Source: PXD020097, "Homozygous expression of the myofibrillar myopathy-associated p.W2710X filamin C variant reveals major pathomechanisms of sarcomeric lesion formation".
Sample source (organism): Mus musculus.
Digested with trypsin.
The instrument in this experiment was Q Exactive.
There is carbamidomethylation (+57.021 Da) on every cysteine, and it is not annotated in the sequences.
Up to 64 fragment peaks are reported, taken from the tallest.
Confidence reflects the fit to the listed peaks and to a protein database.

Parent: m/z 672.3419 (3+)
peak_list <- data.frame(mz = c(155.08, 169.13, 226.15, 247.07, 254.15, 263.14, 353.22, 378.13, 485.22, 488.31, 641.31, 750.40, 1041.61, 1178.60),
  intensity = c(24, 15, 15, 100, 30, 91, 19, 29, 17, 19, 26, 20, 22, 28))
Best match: CAPGVVGPVEADIDFDIIK
How sure: 0.90
Mods: only the fixed ones
Formula: C90H143N21O29S
Calculated mass: 2014.0081 Da
Mass error: -2.1 ppm
Backbone bonds with an ion: 5 of 18
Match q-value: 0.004
From protein: Filamin-C (Flnc, Q8VHX6)
Species: Mus musculus
Order not fixed by the main ion series: C1-V5, V6-G7, P8-V9, E10-I13, D14-F15, D16-K19
Labelled peaks:
ion	m/z
int(PGV)	254.15
int(DFD)	378.13
y10	1178.60
b7	641.31
y6	750.40
y4	488.31
int(PGVV)	353.22
b5	485.22